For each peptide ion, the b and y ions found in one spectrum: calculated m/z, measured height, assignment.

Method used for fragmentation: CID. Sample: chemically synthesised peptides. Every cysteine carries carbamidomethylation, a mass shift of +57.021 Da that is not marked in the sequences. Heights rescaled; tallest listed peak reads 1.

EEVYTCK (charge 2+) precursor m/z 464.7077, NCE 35
147.113 <0.01> "y1"
259.092 <0.04> "b2"
286.131 <0.01> "y4^2"
307.143 <0.15> "y2"
335.665 <0.25> "y5^2"
358.161 <0.03> "b3"
400.186 <0.01> "y6^2"
408.191 <1.00> "y3"
521.224 <0.01> "b4"
571.254 <0.95> "y4"
622.272 <0.01> "b5"
670.323 <0.21> "y5"
782.303 <0.01> "b6"
799.365 <0.01> "y6"

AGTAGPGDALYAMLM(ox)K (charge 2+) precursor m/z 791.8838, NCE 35
230.114 <0.01> "b3"
294.148 <0.07> "y2"
301.151 <0.04> "b4"
358.172 <0.09> "b5"
407.232 <0.19> "y3"
455.225 <0.02> "b6"
512.246 <0.03> "b7"
536.264 <0.01> "y9^2"
538.273 <0.36> "y4"
609.310 <0.55> "y5"
613.301 <0.48> "y11^2"
627.273 <0.12> "b8"
641.812 <0.61> "y12^2"
677.331 <0.37> "y13^2"
698.310 <0.07> "b9"
727.855 <0.26> "y14^2"
756.365 <0.07> "y15^2"
772.373 <0.52> "y6"
811.394 <0.09> "b10"
885.457 <0.32> "y7"
956.494 <0.53> "y8"
974.458 <0.15> "b11"
1045.495 <0.12> "b12"
1071.521 <0.15> "y9"
1128.543 <0.07> "y10"
1176.535 <0.11> "b13"
1225.596 <1.00> "y11"
1282.617 <0.64> "y12"
1289.620 <0.05> "b14"
1353.654 <0.05> "y13"
1436.655 <0.06> "b15"
1454.702 <0.01> "y14"
1511.723 <0.01> "y15"

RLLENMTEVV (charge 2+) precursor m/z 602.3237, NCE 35
217.155 <0.05> "y2"
270.192 <0.01> "b2"
346.197 <0.01> "y3"
379.205 <0.01> "b6^2"
383.277 <0.01> "b3"
429.729 <0.01> "b7^2"
447.245 <0.02> "y4"
494.250 <0.21> "b8^2"
512.319 <0.03> "b4"
543.784 <1.00> "b9^2"
578.285 <0.01> "y5"
626.362 <0.01> "b5"
692.328 <0.01> "y6"
757.403 <0.04> "b6"
821.371 <0.01> "y7"
858.450 <0.04> "b7"
934.455 <0.01> "y8"
987.493 <0.36> "b8"
1086.561 <0.05> "b9"

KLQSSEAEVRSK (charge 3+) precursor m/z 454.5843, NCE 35
147.113 <0.01> "y1"
185.626 <0.01> "b3^2"
195.627 <0.01> "y3^2"
229.142 <0.01> "b4^2"
234.145 <0.02> "y2"
242.186 <0.03> "b2"
245.161 <0.14> "y4^2"
309.682 <0.02> "y5^2"
337.179 <0.01> "b6^2"
345.201 <0.37> "y6^2"
370.245 <0.03> "b3"
390.246 <0.07> "y3"
409.722 <0.03> "y7^2"
437.219 <0.01> "b8^2"
489.314 <0.21> "y4"
496.754 <0.14> "y9^2"
544.309 <0.04> "b5"
560.783 <0.30> "y10^2"
564.804 <0.03> "b10^2"
608.320 <0.14> "b11^2"
617.325 <1.00> "y11^2"
618.357 <0.21> "y5"
673.352 <0.18> "b6"
689.394 <0.10> "y6"
744.389 <0.05> "b7"
818.437 <0.01> "y7"
873.431 <0.04> "b8"
905.469 <0.01> "y8"
992.501 <0.03> "y9"

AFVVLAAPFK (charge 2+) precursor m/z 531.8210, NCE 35
219.113 <0.26> "b2"
267.158 <0.01> "y5^2"
294.181 <0.03> "y2"
318.181 <0.32> "b3"
323.700 <0.01> "y6^2"
373.234 <0.04> "y7^2"
391.234 <0.75> "y3"
417.250 <0.37> "b4"
422.768 <0.12> "y8^2"
462.271 <1.00> "y4"
496.302 <0.01> "y9^2"
601.371 <0.82> "b6"
646.392 <0.53> "y6"
672.408 <0.39> "b7"
745.461 <0.61> "y7"
769.461 <0.01> "b8"
844.529 <0.39> "y8"
916.529 <0.05> "b9"
991.598 <0.01> "y9"